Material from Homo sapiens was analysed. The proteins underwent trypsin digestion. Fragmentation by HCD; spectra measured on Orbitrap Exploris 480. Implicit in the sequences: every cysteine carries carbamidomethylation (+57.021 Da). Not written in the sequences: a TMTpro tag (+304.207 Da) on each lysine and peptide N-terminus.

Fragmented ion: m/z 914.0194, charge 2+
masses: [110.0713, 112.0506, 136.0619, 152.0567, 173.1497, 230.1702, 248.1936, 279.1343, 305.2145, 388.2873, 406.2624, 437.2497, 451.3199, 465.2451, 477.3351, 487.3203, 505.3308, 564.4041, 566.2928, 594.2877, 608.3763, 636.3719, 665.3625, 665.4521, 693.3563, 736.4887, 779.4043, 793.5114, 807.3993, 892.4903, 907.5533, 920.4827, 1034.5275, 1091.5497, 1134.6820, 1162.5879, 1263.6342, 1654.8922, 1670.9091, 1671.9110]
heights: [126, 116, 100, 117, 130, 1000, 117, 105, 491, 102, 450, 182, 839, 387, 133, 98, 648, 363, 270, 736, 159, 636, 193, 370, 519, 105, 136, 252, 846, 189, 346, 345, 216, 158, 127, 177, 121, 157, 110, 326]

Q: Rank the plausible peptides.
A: CEVNINGATLK (confident, 99%)

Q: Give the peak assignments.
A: 305.2145 = intact tag; 437.2497 = a1; 451.3199 = y1; 465.2451 = b1; 564.4041 = y2; 566.2928 = a2; 594.2877 = b2; 608.3763 = y9-H2O²⁺; 665.3625 = a3; 665.4521 = y3; 693.3563 = b3; 736.4887 = y4; 779.4043 = a4; 793.5114 = y5; 807.3993 = b4; 892.4903 = a5; 907.5533 = y6; 920.4827 = b5; 1034.5275 = b6; 1091.5497 = b7; 1134.6820 = y8; 1162.5879 = b8; 1263.6342 = b9

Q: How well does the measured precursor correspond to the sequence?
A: Using the theoretical m/z of 914.0181, one obtains an error of +1.4 ppm.

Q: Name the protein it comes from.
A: Fibrillin-2 (FBN2, P35556), residues 907 to 917.